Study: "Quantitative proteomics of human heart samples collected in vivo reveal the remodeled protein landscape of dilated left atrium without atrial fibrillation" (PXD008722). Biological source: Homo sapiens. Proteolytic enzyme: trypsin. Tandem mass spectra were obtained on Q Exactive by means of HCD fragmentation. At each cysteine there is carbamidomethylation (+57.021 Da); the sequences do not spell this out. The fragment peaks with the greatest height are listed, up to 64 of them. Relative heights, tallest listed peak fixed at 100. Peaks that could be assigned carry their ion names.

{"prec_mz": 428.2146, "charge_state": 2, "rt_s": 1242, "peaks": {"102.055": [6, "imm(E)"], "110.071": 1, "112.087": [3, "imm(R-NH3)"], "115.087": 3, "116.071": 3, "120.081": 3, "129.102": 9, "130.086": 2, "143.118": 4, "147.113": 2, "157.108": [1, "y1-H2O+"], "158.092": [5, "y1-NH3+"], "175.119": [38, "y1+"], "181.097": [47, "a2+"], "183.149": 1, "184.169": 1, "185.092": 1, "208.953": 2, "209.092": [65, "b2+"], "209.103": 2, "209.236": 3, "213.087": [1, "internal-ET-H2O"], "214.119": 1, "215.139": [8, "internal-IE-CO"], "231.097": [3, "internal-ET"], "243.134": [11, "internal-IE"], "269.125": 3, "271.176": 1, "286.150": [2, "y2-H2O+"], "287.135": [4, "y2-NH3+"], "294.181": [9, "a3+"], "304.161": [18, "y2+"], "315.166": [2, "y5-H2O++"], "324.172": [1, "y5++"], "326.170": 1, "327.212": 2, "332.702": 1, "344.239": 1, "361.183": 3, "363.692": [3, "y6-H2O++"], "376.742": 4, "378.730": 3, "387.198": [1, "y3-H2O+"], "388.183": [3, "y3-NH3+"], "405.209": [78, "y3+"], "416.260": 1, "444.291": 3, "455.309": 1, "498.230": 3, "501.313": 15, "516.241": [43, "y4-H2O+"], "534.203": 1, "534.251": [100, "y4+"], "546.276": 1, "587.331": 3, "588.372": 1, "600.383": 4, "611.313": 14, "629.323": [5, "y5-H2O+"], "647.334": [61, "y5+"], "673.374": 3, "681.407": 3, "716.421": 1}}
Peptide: [Gln->pyro-Glu]-QPIETER (confidence 99%)
Formula: C36H58N10O14; Error: +1.5 ppm; Protein match: Titin (TTN, Q8WZ42); Residues: 16172-16178; Species: Homo sapiens; Order not fixed by the main ion series: Q1-P2